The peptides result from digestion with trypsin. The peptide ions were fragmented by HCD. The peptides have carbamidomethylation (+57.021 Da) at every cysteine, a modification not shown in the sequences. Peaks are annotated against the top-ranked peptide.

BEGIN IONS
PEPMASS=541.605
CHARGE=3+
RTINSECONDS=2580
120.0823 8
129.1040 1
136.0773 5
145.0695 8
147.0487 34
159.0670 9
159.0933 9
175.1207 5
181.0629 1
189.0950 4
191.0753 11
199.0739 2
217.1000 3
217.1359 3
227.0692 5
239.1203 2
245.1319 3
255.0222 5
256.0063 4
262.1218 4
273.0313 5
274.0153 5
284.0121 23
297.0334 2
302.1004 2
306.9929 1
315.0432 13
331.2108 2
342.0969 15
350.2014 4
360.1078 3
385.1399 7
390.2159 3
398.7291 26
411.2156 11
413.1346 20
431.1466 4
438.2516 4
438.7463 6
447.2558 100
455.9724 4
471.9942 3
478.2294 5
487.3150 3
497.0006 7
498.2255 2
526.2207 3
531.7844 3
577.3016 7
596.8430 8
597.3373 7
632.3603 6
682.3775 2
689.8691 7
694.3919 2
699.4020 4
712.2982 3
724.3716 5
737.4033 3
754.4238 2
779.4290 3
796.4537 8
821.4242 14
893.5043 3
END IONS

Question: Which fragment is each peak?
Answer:
m/z 159.0933: W immonium
m/z 175.1207: y1
m/z 227.0692: b2-H2O
m/z 302.1004: internal DDA
m/z 331.2108: y3
m/z 342.0969: b3-H2O
m/z 350.2014: y6^2+
m/z 360.1078: b3
m/z 390.2159: y7-NH3^2+
m/z 398.7291: y7^2+
m/z 413.1346: b4-H2O
m/z 431.1466: b4
m/z 438.2516: y8-H2O^2+
m/z 438.7463: y8-NH3^2+
m/z 447.2558: y8^2+
m/z 487.3150: y4
m/z 526.2207: b5-H2O
m/z 531.7844: y9-NH3^2+
m/z 596.8430: y10^2+
m/z 632.3603: y11^2+
m/z 682.3775: y6-NH3
m/z 689.8691: y12^2+
m/z 699.4020: y6
m/z 712.2982: b6-H2O
m/z 779.4290: y7-NH3
m/z 796.4537: y7
m/z 893.5043: y8

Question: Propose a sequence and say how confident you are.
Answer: EDDALWPPPDRVGR (very strong, 99%)

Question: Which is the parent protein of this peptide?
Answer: Protein mago nashi homolog 2 (MAGOHB, Q96A72), residues 74 to 87; it is shared, with other genes numbering 1.

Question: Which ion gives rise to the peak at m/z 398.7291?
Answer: The ion at m/z 398.7291 is y7^2+, corresponding to the last 7 residues (PPDRVGR), charge 2+.